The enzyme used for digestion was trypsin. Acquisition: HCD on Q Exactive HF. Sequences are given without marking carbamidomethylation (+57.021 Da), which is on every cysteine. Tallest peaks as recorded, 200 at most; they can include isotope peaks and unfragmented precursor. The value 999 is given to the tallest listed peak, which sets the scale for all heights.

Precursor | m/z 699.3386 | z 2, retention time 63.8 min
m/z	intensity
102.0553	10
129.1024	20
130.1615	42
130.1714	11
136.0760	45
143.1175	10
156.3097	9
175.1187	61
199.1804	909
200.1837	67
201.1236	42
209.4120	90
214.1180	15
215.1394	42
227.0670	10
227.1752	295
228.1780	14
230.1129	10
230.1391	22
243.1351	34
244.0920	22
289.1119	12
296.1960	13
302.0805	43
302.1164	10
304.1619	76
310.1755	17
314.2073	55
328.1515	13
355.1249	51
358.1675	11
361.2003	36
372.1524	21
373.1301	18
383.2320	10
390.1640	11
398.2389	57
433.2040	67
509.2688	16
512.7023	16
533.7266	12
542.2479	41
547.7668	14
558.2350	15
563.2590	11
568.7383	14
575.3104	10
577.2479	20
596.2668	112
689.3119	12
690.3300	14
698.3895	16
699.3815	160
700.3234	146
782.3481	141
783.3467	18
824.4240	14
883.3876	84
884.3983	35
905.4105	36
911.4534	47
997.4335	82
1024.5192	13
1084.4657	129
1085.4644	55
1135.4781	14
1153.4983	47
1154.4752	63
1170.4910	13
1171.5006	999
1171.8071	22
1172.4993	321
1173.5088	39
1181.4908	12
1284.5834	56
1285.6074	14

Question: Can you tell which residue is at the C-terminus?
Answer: Arginine, symbol R.

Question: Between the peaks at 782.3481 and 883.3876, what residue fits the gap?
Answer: Between the peaks lies a gap of 101.0395, matching threonine (T), for which the residue mass is 101.0477.

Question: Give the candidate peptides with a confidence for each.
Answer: IISSNTWYEER, almost certain

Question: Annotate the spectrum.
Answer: 175.1187 y1, 304.1619 y2, 433.2040 y3, 596.2668 y4, 782.3481 y5, 883.3876 y6, 997.4335 y7, 1084.4657 y8, 1171.5006 y9, 1284.5834 y10, 227.1752 b2, 314.2073 b3, 1153.4983 y9-H2O, 1154.4752 y9-NH3, 577.2479 y9-H2O^2+, 296.1960 b3-H2O, 383.2320 b4-H2O, 199.1804 a2, 690.3300 prec-H2O^2+, 201.1236 IS internal, 289.1119 SSN internal, 390.1640 SSNT internal, 102.0553 Imm-E, 136.0760 Imm-Y, 200.1837 a2 isotope, 228.1780 b2 isotope, 783.3467 y5 isotope, 884.3983 y6 isotope, 1085.4644 y8 isotope, 1172.4993 y9 isotope, 1173.5088 y9 2nd isotope

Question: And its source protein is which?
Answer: Carboxypeptidase (BSQ49_07815, A0A3Q8C9S7, Liquorilactobacillus hordei), residues 174 to 184.

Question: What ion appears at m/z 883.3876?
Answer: That's y6 at m/z 883.3876, in other words the last 6 residues (TWYEER), charge 1+.

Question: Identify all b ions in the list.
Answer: b2 and b3.

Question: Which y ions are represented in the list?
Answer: y1, y2, y3, y4, y5, y6, y7, y8, y9 and y10.